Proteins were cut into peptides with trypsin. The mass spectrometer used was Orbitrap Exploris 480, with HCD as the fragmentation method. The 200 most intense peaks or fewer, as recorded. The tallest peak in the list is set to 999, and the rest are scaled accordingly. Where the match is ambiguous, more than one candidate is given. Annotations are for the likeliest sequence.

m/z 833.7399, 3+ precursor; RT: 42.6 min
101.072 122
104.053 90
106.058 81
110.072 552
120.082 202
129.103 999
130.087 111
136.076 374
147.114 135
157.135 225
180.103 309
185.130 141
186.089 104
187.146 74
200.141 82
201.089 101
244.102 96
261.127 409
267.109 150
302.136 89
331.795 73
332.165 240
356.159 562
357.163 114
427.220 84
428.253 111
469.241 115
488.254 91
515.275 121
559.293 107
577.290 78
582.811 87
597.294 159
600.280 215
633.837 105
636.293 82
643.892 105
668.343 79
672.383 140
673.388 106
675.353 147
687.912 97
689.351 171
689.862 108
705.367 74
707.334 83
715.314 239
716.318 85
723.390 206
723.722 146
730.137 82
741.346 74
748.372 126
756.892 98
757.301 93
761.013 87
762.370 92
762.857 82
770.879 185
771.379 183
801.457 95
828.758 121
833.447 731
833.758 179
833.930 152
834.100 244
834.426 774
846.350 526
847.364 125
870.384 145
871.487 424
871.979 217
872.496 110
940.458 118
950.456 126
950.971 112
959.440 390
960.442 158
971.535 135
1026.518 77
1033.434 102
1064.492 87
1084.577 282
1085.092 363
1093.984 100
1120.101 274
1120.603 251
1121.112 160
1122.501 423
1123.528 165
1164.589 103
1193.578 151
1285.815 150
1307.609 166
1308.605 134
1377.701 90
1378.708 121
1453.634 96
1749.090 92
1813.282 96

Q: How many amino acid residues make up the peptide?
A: Length: 21 residues.

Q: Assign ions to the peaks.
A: 101.072 (imm. Q); 104.053 (imm. M); 110.072 (imm. H); 136.076 (imm. Y); 157.135 (a2); 185.130 (b2); 201.089 (y2-H2O); 356.159 (y3); 357.163 (y3 isotope); 428.253 (b4); 469.241 (y4); 488.254 (internal KDML); 515.275 (b9++); 559.293 (b5); 600.280 (y5); 672.383 (b6); 673.388 (b6 isotope); 689.351 (b12++); 715.314 (y6); 716.318 (y6 isotope); 762.370 (b13-NH3++); 770.879 (b13++); 771.379 (b13++ isotope); 846.350 (y7); 950.456 (b16++); 959.440 (y8); 960.442 (y8 isotope); 1093.984 (y18++); 1122.501 (y9); 1377.701 (b12); 1378.708 (b12 isotope); 1453.634 (y12-NH3)

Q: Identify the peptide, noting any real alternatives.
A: LAKDMLKNDYGQYLMDMIHEA
Confidence: 90%

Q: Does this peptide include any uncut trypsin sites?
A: Count: 2. Location: after K3 and K7.

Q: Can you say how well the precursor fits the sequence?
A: The expected m/z is 833.7287, making the error +13.4 ppm.

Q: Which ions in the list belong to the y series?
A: y3, y4, y5, y6, y7, y8, y9 and y18.